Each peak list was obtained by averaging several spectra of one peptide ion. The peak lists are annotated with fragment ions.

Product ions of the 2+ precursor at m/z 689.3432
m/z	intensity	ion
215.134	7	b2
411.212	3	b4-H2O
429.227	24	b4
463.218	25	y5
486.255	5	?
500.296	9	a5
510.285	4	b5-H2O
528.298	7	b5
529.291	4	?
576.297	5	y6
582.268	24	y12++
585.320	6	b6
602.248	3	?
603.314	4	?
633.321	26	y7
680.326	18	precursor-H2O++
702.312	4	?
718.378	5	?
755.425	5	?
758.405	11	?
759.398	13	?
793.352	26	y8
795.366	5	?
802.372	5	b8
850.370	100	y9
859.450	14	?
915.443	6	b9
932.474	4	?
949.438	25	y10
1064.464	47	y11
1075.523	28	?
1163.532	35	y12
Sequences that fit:
- TIVDVGC[Carbamidomethyl]GIGGSSR [0.99]
Elemental formula: C55H96N18O21S
Bonds covered: 8 of 13
Order not fixed by the main ion series: T1-I2, G10-R14

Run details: The sample comes from Zea mays. Fragmented by CID.